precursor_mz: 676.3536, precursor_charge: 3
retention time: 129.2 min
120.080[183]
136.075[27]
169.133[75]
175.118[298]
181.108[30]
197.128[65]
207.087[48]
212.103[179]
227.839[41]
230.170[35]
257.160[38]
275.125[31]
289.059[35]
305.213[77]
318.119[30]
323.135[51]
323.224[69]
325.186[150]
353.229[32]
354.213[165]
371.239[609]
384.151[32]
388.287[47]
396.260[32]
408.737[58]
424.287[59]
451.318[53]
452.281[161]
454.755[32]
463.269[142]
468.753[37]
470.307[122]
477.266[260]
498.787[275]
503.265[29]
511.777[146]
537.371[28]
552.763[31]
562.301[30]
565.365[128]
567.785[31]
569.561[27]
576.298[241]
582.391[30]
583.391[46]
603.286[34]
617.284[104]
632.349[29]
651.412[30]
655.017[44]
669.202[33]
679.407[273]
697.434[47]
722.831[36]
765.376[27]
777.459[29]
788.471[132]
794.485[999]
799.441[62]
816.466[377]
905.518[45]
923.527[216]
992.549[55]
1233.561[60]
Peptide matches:
1) (tmtpro)-FINHHC(triox)EPNLVPVR - 90%
Chemical formula: C83[13C]7H140N24[15N]2O25S; Monoisotopic mass: 2026.0379 Da; Mass error: +0.5 ppm; Matched intensity: 76%; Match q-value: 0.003; Taxon: Homo sapiens; Measured neutral mass: 2026.039 Da
Peak labels: 175.118 y1; 371.239 y3; 470.307 y4; 583.391 y5; 697.434 y6; 794.485 y7; 923.527 y8; 452.281 b1; 565.365 b2; 679.407 b3; 816.466 b4; 408.737 b4^2+; 477.266 b5^2+; 552.763 b6^2+; 1233.561 b7; 617.284 b7^2+; 722.831 b9^2+; 257.160 y2-NH3; 353.229 y3-H2O; 354.213 y3-NH3; 777.459 y7-NH3; 905.518 y8-H2O; 799.441 b4-NH3; 468.753 b5-NH3^2+; 424.287 a1; 537.371 a2; 651.412 a3; 788.471 a4; 169.133 internal VP-CO; 197.128 internal VP; 212.103 internal PN; 275.125 internal HH; 289.059 internal HC(triox); 325.186 internal PNL; 120.080 F immonium; 305.213 intact tag

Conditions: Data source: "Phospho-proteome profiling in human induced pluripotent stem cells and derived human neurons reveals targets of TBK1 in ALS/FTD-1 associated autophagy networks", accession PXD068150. Sample species: Homo sapiens. Sample conditions: method: TMTpro 18-plex, Orbitrap HCD MS2. The proteins underwent trypsin digestion. Fragmentation: HCD.